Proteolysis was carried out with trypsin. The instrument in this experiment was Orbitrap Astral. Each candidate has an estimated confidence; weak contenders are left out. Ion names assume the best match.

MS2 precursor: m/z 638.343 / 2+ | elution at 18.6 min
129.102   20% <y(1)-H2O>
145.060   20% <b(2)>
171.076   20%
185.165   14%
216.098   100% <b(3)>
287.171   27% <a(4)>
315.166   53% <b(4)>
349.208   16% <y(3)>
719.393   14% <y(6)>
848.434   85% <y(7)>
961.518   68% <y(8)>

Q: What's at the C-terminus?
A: Residue: lysine (K).

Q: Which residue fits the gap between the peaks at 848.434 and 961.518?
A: The residue matching the gap of 113.084 is leucine or isoleucine (L/I), residue mass 113.084.

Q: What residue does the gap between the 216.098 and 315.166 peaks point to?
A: The gap comes to 99.068. The residue that fits is valine (V), residue mass 99.068.

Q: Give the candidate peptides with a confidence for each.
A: SGAVIEEQITTK 0.99

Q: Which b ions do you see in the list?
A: b2, b3 and b4.

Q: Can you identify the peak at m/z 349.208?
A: Identity of m/z 349.208: y(3) - the last 3 residues (TTK), charge 1+.

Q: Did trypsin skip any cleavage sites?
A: Count: 0.

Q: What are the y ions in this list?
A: y3, y6, y7 and y8.